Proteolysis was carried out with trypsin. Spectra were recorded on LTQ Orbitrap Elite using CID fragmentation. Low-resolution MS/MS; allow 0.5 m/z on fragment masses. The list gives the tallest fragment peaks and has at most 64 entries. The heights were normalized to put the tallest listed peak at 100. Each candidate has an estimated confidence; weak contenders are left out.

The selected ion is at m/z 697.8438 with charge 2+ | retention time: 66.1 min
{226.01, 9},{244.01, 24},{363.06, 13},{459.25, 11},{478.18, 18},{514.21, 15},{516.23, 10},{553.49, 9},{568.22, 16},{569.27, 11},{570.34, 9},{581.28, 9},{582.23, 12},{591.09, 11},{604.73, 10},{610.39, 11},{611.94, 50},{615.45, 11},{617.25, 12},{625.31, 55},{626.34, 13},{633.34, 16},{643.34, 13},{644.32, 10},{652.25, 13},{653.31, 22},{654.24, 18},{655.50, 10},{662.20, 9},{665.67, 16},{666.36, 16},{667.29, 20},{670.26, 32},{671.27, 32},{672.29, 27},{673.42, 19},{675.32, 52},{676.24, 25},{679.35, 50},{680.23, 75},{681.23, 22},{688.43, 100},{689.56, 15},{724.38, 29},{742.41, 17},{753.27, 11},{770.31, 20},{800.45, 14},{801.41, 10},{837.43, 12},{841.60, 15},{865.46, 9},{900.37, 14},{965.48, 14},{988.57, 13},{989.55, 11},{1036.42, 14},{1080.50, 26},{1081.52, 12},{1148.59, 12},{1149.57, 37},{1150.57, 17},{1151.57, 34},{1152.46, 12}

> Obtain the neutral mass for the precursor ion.
A neutral mass of 1393.673 Da follows from (m/z − 1.00728) × 2.

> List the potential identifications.
NEADQLVFTTEK
Conf.: secure

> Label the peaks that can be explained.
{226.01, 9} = b2-H2O,{244.01, 24} = b2,{363.06, 13} = unknown,{459.25, 11} = unknown,{478.18, 18} = y4,{514.21, 15} = unknown,{516.23, 10} = unknown,{553.49, 9} = unknown,{568.22, 16} = unknown,{569.27, 11} = unknown,{570.34, 9} = unknown,{581.28, 9} = unknown,{582.23, 12} = unknown,{591.09, 11} = unknown,{604.73, 10} = unknown,{610.39, 11} = unknown,{611.94, 50} = unknown,{615.45, 11} = unknown,{617.25, 12} = unknown,{625.31, 55} = y5,{626.34, 13} = y5 isotope,{633.34, 16} = unknown,{643.34, 13} = unknown,{644.32, 10} = unknown,{652.25, 13} = unknown,{653.31, 22} = b6-H2O,{654.24, 18} = unknown,{655.50, 10} = unknown,{662.20, 9} = unknown,{665.67, 16} = unknown,{666.36, 16} = unknown,{667.29, 20} = unknown,{670.26, 32} = unknown,{671.27, 32} = b6,{672.29, 27} = unknown,{673.42, 19} = unknown,{675.32, 52} = unknown,{676.24, 25} = unknown,{679.35, 50} = unknown,{680.23, 75} = unknown,{681.23, 22} = unknown,{688.43, 100} = precursor-H2O++,{689.56, 15} = unknown,{724.38, 29} = y6,{742.41, 17} = unknown,{753.27, 11} = b7-NH3,{770.31, 20} = b7,{800.45, 14} = unknown,{801.41, 10} = unknown,{837.43, 12} = y7,{841.60, 15} = unknown,{865.46, 9} = unknown,{900.37, 14} = b8-NH3,{965.48, 14} = y8,{988.57, 13} = unknown,{989.55, 11} = unknown,{1036.42, 14} = unknown,{1080.50, 26} = y9,{1081.52, 12} = y9 isotope,{1148.59, 12} = unknown,{1149.57, 37} = unknown,{1150.57, 17} = unknown,{1151.57, 34} = y10,{1152.46, 12} = y10 isotope